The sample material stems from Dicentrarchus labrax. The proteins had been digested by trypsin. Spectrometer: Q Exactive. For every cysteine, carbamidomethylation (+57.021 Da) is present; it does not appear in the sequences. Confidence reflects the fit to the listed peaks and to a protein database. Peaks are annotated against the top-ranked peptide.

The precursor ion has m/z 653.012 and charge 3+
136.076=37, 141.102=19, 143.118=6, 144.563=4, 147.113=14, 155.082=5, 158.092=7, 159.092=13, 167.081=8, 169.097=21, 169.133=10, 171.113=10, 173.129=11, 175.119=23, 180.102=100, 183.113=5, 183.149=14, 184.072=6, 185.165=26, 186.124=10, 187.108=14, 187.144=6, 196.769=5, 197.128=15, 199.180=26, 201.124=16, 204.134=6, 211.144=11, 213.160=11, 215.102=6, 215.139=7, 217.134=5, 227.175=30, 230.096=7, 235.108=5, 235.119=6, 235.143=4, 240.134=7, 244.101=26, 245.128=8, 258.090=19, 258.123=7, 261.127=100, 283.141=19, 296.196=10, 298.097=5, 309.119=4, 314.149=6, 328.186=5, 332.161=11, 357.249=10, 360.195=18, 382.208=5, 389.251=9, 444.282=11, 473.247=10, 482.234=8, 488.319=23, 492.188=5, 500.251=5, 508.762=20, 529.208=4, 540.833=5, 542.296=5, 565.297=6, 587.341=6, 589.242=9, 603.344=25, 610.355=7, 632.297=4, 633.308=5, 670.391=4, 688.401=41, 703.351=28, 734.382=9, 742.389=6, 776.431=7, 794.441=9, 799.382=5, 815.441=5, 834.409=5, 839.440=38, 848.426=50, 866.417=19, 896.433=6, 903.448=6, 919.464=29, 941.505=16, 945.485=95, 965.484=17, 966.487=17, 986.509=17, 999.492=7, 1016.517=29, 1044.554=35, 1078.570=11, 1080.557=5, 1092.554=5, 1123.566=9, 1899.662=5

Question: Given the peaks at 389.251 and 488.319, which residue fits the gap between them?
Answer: gap=99.068; residue=valine (V); residue mass=99.068

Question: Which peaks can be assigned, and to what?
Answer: 175.119 y1 +R | 389.251 y3 +LT | 488.319 y4 +V | 603.344 y5 +D | 734.382 y6 +M | 848.426 y7 +N | 919.464 y8 +A | 1016.517 y9 +P | 508.762 y9²⁺ | 215.102 b2 +VD | 610.355 b6 | 794.441 b8 +PS | 941.505 b9 +F | 158.092 y1-NH3 | 186.124 y3-H2O²⁺ | 999.492 y9-NH3 | 500.251 y9-NH3²⁺ | 382.208 b4-H2O | 240.134 b5-H2O²⁺ | 776.431 b8-H2O | 187.108 a2 | 283.141 int. PAN | 314.149 int. PSF-H2O | 328.186 int. DVL | 332.161 int. PSF | 529.208 int. PANMD | 542.296 int. PLPSF

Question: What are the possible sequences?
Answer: VDGKPLPSFPANMDVLTR
Est. probability: 0.99

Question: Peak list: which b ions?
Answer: b2, b6, b8 and b9.

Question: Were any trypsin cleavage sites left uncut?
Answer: Missed sites: 0.

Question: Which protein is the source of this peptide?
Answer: Adenylosuccinate synthetase (adssl, A0A8C4I7Z0), residues 397 to 414.

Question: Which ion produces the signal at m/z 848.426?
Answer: Peak at m/z 848.426, assigned y7: the last 7 residues (NMDVLTR), charge 1+.